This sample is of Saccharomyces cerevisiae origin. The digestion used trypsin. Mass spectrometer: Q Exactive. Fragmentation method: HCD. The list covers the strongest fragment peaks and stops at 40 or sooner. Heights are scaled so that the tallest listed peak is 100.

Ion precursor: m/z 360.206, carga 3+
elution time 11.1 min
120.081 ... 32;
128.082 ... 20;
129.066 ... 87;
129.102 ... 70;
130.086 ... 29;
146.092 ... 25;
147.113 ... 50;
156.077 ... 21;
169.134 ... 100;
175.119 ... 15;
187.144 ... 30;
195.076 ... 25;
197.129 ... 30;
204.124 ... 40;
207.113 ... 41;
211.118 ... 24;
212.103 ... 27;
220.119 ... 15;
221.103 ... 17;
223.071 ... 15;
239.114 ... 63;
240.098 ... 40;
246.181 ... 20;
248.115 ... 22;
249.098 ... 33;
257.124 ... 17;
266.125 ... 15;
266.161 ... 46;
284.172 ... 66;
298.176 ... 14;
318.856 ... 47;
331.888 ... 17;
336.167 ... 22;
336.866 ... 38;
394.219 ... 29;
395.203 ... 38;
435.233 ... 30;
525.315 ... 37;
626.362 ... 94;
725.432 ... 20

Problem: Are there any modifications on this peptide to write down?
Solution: No.

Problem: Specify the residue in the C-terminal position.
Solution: Lysine, written K.

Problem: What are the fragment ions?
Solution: 147.113 (y1) | 284.172 (y2) | 525.315 (y4) | 626.362 (y5) | 725.432 (y6) | 257.124 (b2) | 129.102 (y1-H2O) | 130.086 (y1-NH3) | 266.161 (y2-H2O) | 394.219 (y3-H2O) | 395.203 (y3-NH3) | 239.114 (b2-H2O) | 240.098 (b2-NH3) | 336.167 (b3-H2O) | 435.233 (b4-H2O) | 298.176 (PVT internal)

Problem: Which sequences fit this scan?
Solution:
1) QQPVTLQHK	99%

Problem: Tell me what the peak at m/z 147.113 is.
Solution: The ion at m/z 147.113 is y1, corresponding to the last residue (K), charge 1+.

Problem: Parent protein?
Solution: Nucleoporin NUP170 (NUP170, P38181), residues 567 to 575.